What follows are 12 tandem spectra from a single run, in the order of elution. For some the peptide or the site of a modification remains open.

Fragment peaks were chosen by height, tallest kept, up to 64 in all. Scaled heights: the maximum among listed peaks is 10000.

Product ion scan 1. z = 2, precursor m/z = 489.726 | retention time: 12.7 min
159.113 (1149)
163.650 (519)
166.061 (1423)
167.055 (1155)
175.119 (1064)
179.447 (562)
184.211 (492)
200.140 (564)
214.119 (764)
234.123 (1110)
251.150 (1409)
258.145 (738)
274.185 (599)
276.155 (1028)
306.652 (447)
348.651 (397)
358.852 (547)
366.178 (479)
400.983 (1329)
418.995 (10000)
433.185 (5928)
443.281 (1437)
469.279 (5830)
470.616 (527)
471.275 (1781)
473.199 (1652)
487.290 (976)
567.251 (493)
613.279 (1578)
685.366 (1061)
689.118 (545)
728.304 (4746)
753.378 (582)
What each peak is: 175.119 -> y1; 251.150 -> b2; 366.178 -> b3; 433.185 -> y6²⁺; 613.279 -> y4; 728.304 -> y5
Proposed peptides:
- IHDTC(+71.04)YR [70%]
Precursor neutral mass: 977.437 Da

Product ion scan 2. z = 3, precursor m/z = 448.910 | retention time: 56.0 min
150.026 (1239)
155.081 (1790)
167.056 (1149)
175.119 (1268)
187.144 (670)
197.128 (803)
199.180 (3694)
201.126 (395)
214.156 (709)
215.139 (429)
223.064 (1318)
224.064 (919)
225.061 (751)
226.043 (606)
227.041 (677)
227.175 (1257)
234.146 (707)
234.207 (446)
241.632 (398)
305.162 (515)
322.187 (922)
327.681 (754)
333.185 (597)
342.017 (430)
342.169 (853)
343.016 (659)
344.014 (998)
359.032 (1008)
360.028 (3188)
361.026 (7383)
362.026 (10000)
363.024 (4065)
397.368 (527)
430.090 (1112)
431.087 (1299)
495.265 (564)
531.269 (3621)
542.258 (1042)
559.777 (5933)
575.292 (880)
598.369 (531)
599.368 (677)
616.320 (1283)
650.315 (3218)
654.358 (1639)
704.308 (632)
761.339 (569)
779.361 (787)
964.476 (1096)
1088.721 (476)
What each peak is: 199.180 -> a2; 227.175 -> b2; 234.146 -> y2; 531.269 -> y9²⁺; 559.777 -> y10²⁺; 616.320 -> y11²⁺; 650.315 -> y5; 779.361 -> y6; 964.476 -> y8
Proposed peptides:
- ILGPGKEPD(+57.02)FSK [70%]
Precursor neutral mass: 1343.708 Da

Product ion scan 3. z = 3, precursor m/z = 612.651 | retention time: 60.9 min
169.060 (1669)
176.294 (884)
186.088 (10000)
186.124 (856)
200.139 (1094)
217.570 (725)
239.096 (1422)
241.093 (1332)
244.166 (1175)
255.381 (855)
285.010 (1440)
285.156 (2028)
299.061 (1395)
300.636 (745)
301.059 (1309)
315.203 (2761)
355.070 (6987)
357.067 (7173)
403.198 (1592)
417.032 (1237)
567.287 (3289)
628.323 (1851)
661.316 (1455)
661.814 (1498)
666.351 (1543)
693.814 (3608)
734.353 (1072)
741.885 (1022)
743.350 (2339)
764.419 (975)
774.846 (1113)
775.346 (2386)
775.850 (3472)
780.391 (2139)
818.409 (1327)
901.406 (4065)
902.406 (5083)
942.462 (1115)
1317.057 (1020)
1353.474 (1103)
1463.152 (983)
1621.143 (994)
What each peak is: 200.139 -> b2; 244.166 -> y2; 567.287 -> y5; 666.351 -> y6; 780.391 -> b7; 818.409 -> y14²⁺; 942.462 -> y8
Proposed peptides:
- KAPPQEEIEFVGEHPK isolated at M+1 [90%]
Molecular formula: C83H127N21O26; Monoisotopic mass: 1833.9261 Da; Precursor neutral mass: 1834.931 Da (M+1 peak); Residues the ladder does not order: K1-A2, P3-E7, E9-F10, G12-H14, P15-K16

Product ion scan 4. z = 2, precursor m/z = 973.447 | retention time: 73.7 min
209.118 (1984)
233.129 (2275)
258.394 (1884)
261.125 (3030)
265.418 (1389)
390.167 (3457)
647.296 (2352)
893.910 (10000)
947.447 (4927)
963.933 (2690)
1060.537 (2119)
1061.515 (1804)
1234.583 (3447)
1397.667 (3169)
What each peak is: 233.129 -> int(PY-CO); 261.125 -> int(PY); 390.167 -> int(PYE); 647.296 -> y5; 893.910 -> y15²⁺; 947.447 -> y8; 963.933 -> precursor-H2O²⁺; 1060.537 -> y9; 1234.583 -> y11; 1397.667 -> y12
Proposed peptides:
- GTPYEYSSLGKDEDVER isolated at M+1 [90%]
Molecular formula: C83H125N21O33; Monoisotopic mass: 1943.8749 Da; Precursor neutral mass: 1944.879 Da (M+1 peak); Residues the ladder does not order: G1-T2, P3-E5, G10-D12, E13-R17

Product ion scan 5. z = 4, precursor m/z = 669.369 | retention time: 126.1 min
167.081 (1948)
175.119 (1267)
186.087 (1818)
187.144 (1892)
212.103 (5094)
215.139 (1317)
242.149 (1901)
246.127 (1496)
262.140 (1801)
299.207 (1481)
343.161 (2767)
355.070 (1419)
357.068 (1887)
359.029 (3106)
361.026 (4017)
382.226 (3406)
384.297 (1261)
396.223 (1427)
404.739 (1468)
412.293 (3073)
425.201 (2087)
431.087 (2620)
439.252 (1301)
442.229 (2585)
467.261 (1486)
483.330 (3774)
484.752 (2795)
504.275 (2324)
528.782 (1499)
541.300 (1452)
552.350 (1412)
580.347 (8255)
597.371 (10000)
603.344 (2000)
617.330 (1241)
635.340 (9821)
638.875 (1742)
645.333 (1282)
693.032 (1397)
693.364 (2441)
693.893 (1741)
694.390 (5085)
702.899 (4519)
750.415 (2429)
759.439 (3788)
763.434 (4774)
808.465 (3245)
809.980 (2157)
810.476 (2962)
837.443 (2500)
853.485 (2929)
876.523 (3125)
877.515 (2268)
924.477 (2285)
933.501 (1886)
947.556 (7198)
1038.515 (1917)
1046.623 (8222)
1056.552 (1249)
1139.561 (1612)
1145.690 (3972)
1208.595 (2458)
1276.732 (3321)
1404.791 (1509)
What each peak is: 186.087 -> int(AN); 187.144 -> int(TI-CO); 212.103 -> int(NP); 215.139 -> int(TI); 242.149 -> int(IQ); 262.140 -> y2; 299.207 -> b3; 382.226 -> y6²⁺; 384.297 -> a4; 396.223 -> b8-NH3²⁺; 404.739 -> b8²⁺; 412.293 -> b4; 425.201 -> y3; 483.330 -> b5; 484.752 -> b9²⁺; 580.347 -> b6-NH3; 597.371 -> b6; 617.330 -> y5-H2O; 635.340 -> y5; 638.875 -> y11²⁺; 693.032 -> y18³⁺; 693.364 -> y18³⁺ 13C; 693.893 -> y12-H2O²⁺; 694.390 -> y12-NH3²⁺; 702.899 -> y12²⁺; 750.415 -> b21³⁺; 759.439 -> y13²⁺; 763.434 -> y6; 808.465 -> b8; 853.485 -> y15²⁺; 876.523 -> y7; 933.501 -> y16²⁺; 947.556 -> y8; 1038.515 -> b10-NH3; 1046.623 -> y9; 1139.561 -> b11-NH3; 1145.690 -> y10; 1276.732 -> y11; 1404.791 -> y12
Proposed peptides:
- KGIIANPNC(+57.02)STIQMVVALKPIYDK isolated at M+1 [99%]
Molecular formula: C119H201N31O34S2; Monoisotopic mass: 2672.4394 Da; Precursor neutral mass: 2673.447 Da (M+1 peak); Residues the ladder does not order: K1-I3, P7-N8, S10-T11, P20-I21, D23-K24

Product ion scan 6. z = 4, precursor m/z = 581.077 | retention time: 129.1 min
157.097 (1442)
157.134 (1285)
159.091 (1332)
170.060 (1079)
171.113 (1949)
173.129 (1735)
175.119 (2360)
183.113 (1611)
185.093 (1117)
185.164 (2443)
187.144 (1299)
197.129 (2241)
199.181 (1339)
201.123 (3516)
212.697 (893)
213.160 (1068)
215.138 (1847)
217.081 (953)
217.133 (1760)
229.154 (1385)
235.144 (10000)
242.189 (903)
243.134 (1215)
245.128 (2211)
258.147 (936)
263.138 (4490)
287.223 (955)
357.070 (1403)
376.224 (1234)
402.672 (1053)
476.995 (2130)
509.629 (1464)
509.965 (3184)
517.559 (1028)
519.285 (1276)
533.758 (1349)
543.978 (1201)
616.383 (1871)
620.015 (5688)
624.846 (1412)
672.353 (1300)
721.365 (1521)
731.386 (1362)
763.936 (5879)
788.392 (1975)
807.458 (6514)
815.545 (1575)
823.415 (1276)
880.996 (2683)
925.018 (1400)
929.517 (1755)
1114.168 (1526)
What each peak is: 157.097 -> int(SP-CO); 173.129 -> int(LS-CO); 183.113 -> int(LS-H2O); 185.093 -> int(SP); 185.164 -> int(VL-CO); 201.123 -> int(LS); 213.160 -> int(VL); 235.144 -> a2; 245.128 -> b2-H2O; 258.147 -> int(EK); 263.138 -> b2; 376.224 -> b3; 509.629 -> y13³⁺; 509.965 -> y13³⁺ 13C; 620.015 -> y16³⁺; 763.936 -> y13²⁺; 807.458 -> y14²⁺; 815.545 -> y7; 880.996 -> y15²⁺; 929.517 -> y16²⁺
Proposed peptides:
- YVLSPFSPEEEKVISQVIKK isolated at M+1 [90%]
Molecular formula: C108H174N24O32; Monoisotopic mass: 2319.2726 Da; Precursor neutral mass: 2320.279 Da (M+1 peak); Residues the ladder does not order: Y1-V2, P8-V13, I14-K20

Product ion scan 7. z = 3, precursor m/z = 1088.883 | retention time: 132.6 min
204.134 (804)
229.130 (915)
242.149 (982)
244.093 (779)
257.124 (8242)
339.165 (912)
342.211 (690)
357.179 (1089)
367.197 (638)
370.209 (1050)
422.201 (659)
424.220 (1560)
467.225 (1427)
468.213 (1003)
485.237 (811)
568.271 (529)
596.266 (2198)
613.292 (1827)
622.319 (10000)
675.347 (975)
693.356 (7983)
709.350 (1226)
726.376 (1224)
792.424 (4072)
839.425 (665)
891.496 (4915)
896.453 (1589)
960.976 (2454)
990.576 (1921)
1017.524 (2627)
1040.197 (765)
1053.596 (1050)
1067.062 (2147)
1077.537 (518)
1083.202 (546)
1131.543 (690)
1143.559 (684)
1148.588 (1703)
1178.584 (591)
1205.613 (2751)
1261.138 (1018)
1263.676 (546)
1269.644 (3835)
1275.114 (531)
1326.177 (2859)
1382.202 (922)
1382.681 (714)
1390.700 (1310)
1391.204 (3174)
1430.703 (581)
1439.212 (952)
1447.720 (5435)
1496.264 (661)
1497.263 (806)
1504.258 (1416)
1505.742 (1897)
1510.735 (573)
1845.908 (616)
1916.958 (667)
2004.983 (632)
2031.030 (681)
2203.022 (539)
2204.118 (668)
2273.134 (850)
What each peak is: 204.134 -> y2; 229.130 -> a3; 242.149 -> int(QL); 244.093 -> int(NE); 257.124 -> b3; 339.165 -> int(LNE-H2O); 342.211 -> a4; 357.179 -> int(LNE); 367.197 -> y3; 370.209 -> b4; 424.220 -> y4; 467.225 -> b5-NH3; 485.237 -> int(QLNE); 596.266 -> b6-NH3; 613.292 -> b6; 622.319 -> y6; 675.347 -> y7-H2O; 693.356 -> y7; 709.350 -> b7-NH3; 726.376 -> b7; 792.424 -> y8; 839.425 -> y15²⁺; 891.496 -> y9; 896.453 -> y16²⁺; 960.976 -> y17²⁺; 1017.524 -> y18²⁺; 1067.062 -> y19²⁺; 1131.543 -> b10; 1148.588 -> y20²⁺; 1205.613 -> y21²⁺; 1261.138 -> y22-NH3²⁺; 1263.676 -> y12; 1269.644 -> y22²⁺; 1326.177 -> y23²⁺; 1382.202 -> y24-NH3²⁺; 1390.700 -> y24²⁺; 1391.204 -> y24²⁺ 13C; 1439.212 -> y25-NH3²⁺; 1447.720 -> y25²⁺; 1504.258 -> y26²⁺
Proposed peptides:
- GAQLNELQNYVLENREEC(+57.02)LVVVAPTGYGK isolated at M+1 [99%]
Molecular formula: C142H227N39O47S; Monoisotopic mass: 3262.6292 Da; Precursor neutral mass: 3263.627 Da (M+1 peak); Residues the ladder does not order: G1-Q3, R15-E17, C18-V20, P24-T25, G28-K29

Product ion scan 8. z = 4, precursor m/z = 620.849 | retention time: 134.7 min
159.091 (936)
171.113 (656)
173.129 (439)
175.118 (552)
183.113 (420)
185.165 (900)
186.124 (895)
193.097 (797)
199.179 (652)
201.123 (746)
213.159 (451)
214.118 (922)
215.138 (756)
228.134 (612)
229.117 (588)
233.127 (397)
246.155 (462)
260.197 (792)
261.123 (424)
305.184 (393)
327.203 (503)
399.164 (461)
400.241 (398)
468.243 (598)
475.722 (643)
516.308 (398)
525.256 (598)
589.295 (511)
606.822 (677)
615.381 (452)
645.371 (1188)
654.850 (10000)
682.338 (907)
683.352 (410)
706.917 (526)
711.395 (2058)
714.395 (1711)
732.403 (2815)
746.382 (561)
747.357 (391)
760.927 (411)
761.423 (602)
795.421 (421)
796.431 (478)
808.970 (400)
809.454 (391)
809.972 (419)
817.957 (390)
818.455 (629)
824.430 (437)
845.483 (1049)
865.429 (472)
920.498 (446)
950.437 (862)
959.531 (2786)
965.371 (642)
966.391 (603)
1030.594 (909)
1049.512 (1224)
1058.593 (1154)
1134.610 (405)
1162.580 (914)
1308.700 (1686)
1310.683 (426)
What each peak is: 173.129 -> int(LS-CO); 183.113 -> int(LS-H2O); 185.165 -> int(VI-CO); 186.124 -> int(NV-CO); 201.123 -> int(LS); 213.159 -> int(VI); 214.118 -> int(NV); 228.134 -> int(LN); 229.117 -> int(DI); 233.127 -> int(PY-CO); 260.197 -> y2; 261.123 -> int(PY); 327.203 -> int(LNV); 645.371 -> b5; 654.850 -> y10²⁺; 711.395 -> y11²⁺; 714.395 -> b6-H2O; 732.403 -> b6; 760.927 -> y12²⁺; 761.423 -> y12²⁺ 13C; 817.957 -> y13²⁺; 818.455 -> y13²⁺ 13C; 845.483 -> b7; 959.531 -> b8; 1058.593 -> b9; 1308.700 -> y10
Proposed peptides:
- FRDILSLNVIPYQFREEVLK isolated at M+1 [90%]
Molecular formula: C116H183N29O31; Monoisotopic mass: 2478.3635 Da; Precursor neutral mass: 2479.367 Da (M+1 peak); Residues the ladder does not order: F1-L5, P11-V18, L19-K20

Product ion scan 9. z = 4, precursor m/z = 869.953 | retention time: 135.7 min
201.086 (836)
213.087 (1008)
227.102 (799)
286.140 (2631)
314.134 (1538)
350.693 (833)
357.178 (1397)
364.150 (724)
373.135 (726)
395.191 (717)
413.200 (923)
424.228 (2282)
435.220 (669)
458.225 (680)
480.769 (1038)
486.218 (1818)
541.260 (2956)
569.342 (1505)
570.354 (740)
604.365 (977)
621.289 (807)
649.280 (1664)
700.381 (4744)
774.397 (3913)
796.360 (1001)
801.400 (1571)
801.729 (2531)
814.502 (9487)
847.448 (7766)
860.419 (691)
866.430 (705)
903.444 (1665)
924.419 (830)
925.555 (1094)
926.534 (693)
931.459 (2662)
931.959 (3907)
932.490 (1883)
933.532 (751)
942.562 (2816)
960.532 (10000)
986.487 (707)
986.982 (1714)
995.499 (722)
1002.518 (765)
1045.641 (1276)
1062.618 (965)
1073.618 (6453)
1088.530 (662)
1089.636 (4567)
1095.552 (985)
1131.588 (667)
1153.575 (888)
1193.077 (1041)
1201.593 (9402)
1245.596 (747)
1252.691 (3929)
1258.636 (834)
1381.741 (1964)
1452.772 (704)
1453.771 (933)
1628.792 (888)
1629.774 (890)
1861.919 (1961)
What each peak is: 213.087 -> int(PD); 227.102 -> int(PE); 314.134 -> int(PDT); 350.693 -> b6²⁺; 357.178 -> int(ELN); 413.200 -> int(PDTV); 424.228 -> b7²⁺; 435.220 -> y4; 480.769 -> b8²⁺; 541.260 -> int(PDTVQ); 569.342 -> b5; 700.381 -> b6; 774.397 -> y7; 801.400 -> y21³⁺; 801.729 -> y21³⁺ 13C; 847.448 -> b7; 903.444 -> y8; 931.459 -> y16²⁺; 931.959 -> y16²⁺ 13C; 960.532 -> b8; 986.487 -> y17-H2O²⁺; 986.982 -> y17-NH3²⁺; 995.499 -> y17²⁺; 1002.518 -> y9; 1073.618 -> b9; 1095.552 -> y19²⁺; 1193.077 -> y21-NH3²⁺; 1201.593 -> y21²⁺; 1245.596 -> y11; 1861.919 -> y16
Proposed peptides:
- RADIIMFLIPDTVQPEVYKNEVEPELNSSK isolated at M+2 [90%]
Molecular formula: C155H248N38O50S; Monoisotopic mass: 3473.7752 Da; Precursor neutral mass: 3475.783 Da (M+2 peak); Residues the ladder does not order: R1-I5, P10-D11, T12-V13, P15-K19, N20-E21, P24-L26, N27-K30

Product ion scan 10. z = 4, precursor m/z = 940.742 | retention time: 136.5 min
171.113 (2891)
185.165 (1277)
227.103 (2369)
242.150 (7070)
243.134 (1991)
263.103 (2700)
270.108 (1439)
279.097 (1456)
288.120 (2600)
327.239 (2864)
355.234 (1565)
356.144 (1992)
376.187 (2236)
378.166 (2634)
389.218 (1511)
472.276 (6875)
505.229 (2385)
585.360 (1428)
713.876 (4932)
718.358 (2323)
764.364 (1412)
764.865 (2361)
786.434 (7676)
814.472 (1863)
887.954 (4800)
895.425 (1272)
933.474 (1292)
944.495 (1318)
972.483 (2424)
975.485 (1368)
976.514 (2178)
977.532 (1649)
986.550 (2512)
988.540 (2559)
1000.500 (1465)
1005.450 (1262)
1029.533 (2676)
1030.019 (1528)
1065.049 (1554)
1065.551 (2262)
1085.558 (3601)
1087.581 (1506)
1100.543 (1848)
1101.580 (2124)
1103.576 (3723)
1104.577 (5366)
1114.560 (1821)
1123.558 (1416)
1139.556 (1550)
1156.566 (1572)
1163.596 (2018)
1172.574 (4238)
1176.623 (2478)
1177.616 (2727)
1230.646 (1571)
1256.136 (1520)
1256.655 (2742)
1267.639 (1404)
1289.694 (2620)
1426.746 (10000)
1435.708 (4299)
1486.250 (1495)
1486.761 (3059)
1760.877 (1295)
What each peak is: 171.113 -> b2; 242.150 -> b3; 327.239 -> a4; 355.234 -> b4; 389.218 -> int(GAIF); 713.876 -> y13²⁺; 786.434 -> y7; 986.550 -> y9; 1101.580 -> y10; 1230.646 -> b13-H2O; 1426.746 -> y13; 1486.250 -> y26²⁺; 1486.761 -> y26²⁺ 13C
Proposed peptides:
- IGAIFAGGTPYTVPLKEENNFLPDLDSIPEDVAKK isolated at M+1 [30%]
- IGAIFAGGTPYTVPLKEENN(+0.98)FLPDLDSIPEDVAKK [30%]
- IGAIFAGGTPYTVPLKEEN(+0.98)NFLPDLDSIPEDVAKK [30%]
The extra dalton could be deamidation or an isotope peak.
Precursor neutral mass: 3758.939 Da (M+1 peak)

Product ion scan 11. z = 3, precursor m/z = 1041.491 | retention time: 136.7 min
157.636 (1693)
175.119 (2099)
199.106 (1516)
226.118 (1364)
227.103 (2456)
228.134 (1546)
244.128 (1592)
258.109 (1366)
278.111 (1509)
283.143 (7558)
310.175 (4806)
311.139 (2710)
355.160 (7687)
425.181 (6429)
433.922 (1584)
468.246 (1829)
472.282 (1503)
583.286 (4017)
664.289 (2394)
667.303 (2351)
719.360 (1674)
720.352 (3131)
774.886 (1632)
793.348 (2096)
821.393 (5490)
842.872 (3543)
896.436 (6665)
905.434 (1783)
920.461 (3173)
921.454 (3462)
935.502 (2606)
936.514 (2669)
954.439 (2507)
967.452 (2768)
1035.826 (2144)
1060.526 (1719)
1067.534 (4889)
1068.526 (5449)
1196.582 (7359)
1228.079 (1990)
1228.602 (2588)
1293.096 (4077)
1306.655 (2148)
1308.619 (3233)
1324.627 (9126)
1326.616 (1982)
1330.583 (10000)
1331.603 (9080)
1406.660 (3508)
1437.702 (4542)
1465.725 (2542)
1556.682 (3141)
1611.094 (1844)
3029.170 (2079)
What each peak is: 199.106 -> int(PE-CO); 227.103 -> int(PE); 228.134 -> int(NL); 244.128 -> int(KD); 258.109 -> int(EQ); 278.111 -> int(YN); 283.143 -> a2; 310.175 -> y2; 311.139 -> b2; 355.160 -> int(PEQ); 425.181 -> b3; 468.246 -> int(PEQI); 583.286 -> y4; 667.303 -> b5; 719.360 -> y11²⁺; 720.352 -> y5; 774.886 -> y12-NH3²⁺; 821.393 -> y6; 842.872 -> b14²⁺; 896.436 -> y14²⁺; 920.461 -> y7; 954.439 -> b16-H2O²⁺; 967.452 -> b8; 1067.534 -> y8; 1196.582 -> y9; 1228.079 -> y20²⁺; 1324.627 -> y10; 1330.583 -> b11; 1406.660 -> b23²⁺; 1437.702 -> y11; 1556.682 -> b13
Proposed peptides:
- FYNLEGKDFTDPEQIQEFVTHSWYK isolated at M+1 [99%]
Molecular formula: C146H201N33O44; Monoisotopic mass: 3120.4505 Da; Precursor neutral mass: 3121.451 Da (M+1 peak); Residues the ladder does not order: F1-Y2, L4-E5, G6-D8, F9-D11, P12-E13, S22-W23, Y24-K25

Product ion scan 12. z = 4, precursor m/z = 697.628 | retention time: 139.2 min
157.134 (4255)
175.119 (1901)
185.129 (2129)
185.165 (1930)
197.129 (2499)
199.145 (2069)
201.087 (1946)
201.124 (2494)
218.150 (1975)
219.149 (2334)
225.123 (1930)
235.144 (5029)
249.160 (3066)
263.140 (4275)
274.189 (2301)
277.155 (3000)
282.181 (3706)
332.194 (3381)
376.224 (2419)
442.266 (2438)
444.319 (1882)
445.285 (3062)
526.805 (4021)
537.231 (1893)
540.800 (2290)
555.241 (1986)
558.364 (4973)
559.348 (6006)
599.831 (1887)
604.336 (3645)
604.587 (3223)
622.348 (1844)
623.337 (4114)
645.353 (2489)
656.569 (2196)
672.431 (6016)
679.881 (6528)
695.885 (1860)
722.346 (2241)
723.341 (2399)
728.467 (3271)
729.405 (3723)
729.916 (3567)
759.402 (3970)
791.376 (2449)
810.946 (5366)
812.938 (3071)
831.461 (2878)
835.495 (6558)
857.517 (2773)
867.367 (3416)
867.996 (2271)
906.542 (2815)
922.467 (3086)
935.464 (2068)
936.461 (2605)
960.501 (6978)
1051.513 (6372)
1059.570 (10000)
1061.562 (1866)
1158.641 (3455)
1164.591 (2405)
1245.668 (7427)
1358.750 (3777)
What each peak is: 157.134 -> a2; 185.129 -> b2; 376.224 -> int(IYV); 442.266 -> b4; 604.336 -> y5; 623.337 -> y11²⁺; 679.881 -> y12²⁺; 759.402 -> b7; 810.946 -> y14²⁺; 831.461 -> y7; 922.467 -> b8; 960.501 -> y8; 1051.513 -> b9; 1059.570 -> y9; 1158.641 -> y10; 1164.591 -> b10; 1245.668 -> y11; 1358.750 -> y12
Proposed peptides:
- ALKEPYGYEIYVLSVVENLEEAKK isolated at M+3 [98%]
Molecular formula: C129H202N28O40; Monoisotopic mass: 2783.4633 Da; Precursor neutral mass: 2786.483 Da (M+3 peak); Residues the ladder does not order: A1-L2, K3-E4, P5-G7, Y11-V12, N18-L19, E20-K24

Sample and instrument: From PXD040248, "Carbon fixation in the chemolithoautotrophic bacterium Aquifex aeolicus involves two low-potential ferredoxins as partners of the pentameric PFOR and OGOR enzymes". The sample derives from Aquifex aeolicus. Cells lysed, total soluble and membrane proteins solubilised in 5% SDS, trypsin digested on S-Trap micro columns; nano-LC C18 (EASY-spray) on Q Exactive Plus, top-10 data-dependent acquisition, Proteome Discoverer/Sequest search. The sample: strain: VF5; material: cells; medium: SME mineral medium with H2/CO2 and thiosulfate; time: late exponential phase; extract: soluble fraction. The peptides result from digestion with trypsin. Method used for fragmentation: HCD.